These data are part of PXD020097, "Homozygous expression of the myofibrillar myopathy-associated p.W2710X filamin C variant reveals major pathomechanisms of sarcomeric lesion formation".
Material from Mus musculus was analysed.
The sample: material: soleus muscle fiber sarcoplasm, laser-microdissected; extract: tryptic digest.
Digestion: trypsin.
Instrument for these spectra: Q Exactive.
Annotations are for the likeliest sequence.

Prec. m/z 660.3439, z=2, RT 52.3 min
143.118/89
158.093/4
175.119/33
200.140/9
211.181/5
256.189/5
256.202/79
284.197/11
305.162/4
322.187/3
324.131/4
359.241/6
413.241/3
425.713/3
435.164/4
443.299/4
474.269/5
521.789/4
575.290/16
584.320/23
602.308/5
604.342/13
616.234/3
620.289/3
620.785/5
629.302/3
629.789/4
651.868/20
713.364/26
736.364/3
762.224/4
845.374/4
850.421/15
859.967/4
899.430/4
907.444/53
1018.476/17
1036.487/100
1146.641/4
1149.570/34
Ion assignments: 175.119 [y1]; 322.187 [y2]; 584.320 [y4]; 713.364 [y5]; 850.421 [y6]; 425.713 [y6^2+]; 907.444 [y7]; 1036.487 [y8]; 1149.570 [y9]; 575.290 [y9^2+]; 284.197 [b2]; 413.241 [b3]; 736.364 [b6]; 899.430 [b7]; 158.093 [y1-NH3]; 305.162 [y2-NH3]; 1018.476 [y8-H2O]; 143.118 [a1]; 256.202 [a2]; 324.131 [int EGH]
Proposed peptide: (cam)-LLEGHEYVFR (0.90)
Mods: carbamidomethylation on the N-terminus | Chemical formula: C61H90N16O17 | Theoretical neutral mass: 1318.6670 Da | Precursor error: +4.7 ppm | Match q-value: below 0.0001 | Protein match: Titin (Ttn, A2ASS6) | Residues: 18070-18079 | Species: Mus musculus